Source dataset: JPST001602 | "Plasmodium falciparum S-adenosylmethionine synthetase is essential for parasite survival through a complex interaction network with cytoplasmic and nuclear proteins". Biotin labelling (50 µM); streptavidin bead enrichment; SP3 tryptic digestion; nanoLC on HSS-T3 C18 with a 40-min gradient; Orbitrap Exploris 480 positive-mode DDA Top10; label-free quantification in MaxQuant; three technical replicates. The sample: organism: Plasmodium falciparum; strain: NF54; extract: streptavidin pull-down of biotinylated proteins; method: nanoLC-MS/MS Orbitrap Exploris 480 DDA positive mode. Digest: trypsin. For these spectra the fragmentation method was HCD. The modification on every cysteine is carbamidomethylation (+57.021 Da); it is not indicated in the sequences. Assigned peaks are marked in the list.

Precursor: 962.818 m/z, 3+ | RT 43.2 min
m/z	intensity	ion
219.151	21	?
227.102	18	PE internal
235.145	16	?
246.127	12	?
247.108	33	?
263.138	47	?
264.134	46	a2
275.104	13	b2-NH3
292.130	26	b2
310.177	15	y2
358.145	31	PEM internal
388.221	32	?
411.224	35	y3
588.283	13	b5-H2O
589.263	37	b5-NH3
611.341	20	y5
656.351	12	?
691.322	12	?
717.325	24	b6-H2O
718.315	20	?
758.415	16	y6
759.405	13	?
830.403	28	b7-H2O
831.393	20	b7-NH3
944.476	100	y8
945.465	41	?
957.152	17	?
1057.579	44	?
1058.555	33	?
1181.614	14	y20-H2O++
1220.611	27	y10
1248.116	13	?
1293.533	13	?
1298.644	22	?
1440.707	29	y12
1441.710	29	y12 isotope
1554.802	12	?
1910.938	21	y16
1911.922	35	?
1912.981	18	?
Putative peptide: QYTNVEIKPEMIGYYLGEFSITYK [strong, 90%]
PTMs: none | Molecular formula: C135H200N28O40S | Calculated mass: 2885.4197 Da | Explained intensity: 55% | Cleavages seen: 9 of 23 | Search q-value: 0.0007 | Observed mass: 2885.432 Da | Order not fixed by the main ion series: Q1-Y2, T3-K8, P9-I12, G13-Y14, Y15-L16, G17-E18, S20-I21, Y23-K24